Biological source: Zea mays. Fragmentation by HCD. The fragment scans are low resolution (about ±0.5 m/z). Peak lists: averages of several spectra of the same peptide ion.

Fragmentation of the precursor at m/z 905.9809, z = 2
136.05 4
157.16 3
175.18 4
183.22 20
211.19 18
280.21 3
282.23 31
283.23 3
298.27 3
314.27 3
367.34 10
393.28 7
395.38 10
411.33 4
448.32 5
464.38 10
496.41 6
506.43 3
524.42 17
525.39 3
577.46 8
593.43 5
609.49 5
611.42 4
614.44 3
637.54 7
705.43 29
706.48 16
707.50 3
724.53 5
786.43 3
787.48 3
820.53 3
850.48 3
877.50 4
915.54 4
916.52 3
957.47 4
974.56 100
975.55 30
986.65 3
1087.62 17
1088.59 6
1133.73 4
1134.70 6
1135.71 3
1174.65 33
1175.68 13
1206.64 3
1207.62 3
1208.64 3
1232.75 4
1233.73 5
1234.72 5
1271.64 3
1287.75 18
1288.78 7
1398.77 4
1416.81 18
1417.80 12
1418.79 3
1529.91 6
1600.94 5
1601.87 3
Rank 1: PLAIELSLPGDGAEVSSR
Match confidence: 0.99
Other contenders: none found
Matched intensity: 79%
Cleavages seen: 13 of 17
Order not shown by the fragments: P1-L2, G12-A13, V15-S17
Identified fragments: 974.56 -> y(10); 1174.65 -> y(12); 282.23 -> b(3); 975.55 -> y(10) isotope; 705.43 -> y(7); 183.22 -> a(2); 1416.81 -> y(14); 1287.75 -> y(13); 211.19 -> b(2); 524.42 -> b(5); 1087.62 -> y(11); 1175.68 -> y(12) isotope; 1417.80 -> y(14) isotope; 367.34 -> a(4); 395.38 -> b(4); 577.46 -> y(5); 637.54 -> b(6); 1288.78 -> y(13) isotope; 496.41 -> a(5); 1529.91 -> y(15); 1088.59 -> y(11) isotope; 724.53 -> b(7); 1600.94 -> y(16); 448.32 -> y(4); 1234.72 -> b(13); 609.49 -> a(6); 877.50 -> y(9); 957.47 -> y(10)-NH3; 175.18 -> y(1); 1398.77 -> y(14)-H2O; 820.53 -> y(8); 525.39 -> b(5) isotope; 157.16 -> y(1)-H2O; 506.43 -> b(5)-H2O; 1601.87 -> y(16) isotope